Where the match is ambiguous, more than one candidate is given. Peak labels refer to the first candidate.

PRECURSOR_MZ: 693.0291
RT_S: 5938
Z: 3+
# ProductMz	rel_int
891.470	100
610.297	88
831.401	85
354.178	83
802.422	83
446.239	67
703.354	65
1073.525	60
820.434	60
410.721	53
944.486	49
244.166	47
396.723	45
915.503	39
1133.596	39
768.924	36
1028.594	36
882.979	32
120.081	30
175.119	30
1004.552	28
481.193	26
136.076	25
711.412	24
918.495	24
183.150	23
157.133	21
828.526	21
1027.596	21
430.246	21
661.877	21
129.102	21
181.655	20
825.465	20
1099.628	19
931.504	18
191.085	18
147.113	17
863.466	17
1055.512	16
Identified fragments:
129.102: y1-18
147.113: y1
244.166: y2
354.178: b8^2
410.721: b9^2
430.246: y3
446.239: b10^2
610.297: b7
802.422: b9-18
820.434: b9
831.401: y7
891.470: b10
944.486: y8
1004.552: b11
1055.512: y9-18
1073.525: y9
1133.596: b12
Possible sequences: {"HGSTLGGPIAIEIGNTEWPK": "99%"}
Elemental formula: C93H145N25O29 | Monoisotopic mass: 2076.0640 Da | Precursor mass error: +0.7 ppm | Cleavages seen: 10 of 19 | Source protein: Chorismate synthase (aroC, P9WPY1) | Position in protein: 65-84 | Precursor neutral mass: 2076.065 Da
Apparently also in the isolation window: M(ox)AMNDVETAALIVGGHTFGK (3+, m/z 693.34): y7 703.354, y9 915.503, y10 1028.594, y11 1099.628

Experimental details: The sample was prepared from Mycobacterium tuberculosis H37Rv. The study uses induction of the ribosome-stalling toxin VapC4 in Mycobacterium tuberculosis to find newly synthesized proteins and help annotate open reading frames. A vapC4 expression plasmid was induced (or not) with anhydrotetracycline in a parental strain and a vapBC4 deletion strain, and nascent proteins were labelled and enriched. The digest was prepared with trypsin. Spectrometer: Orbitrap Eclipse.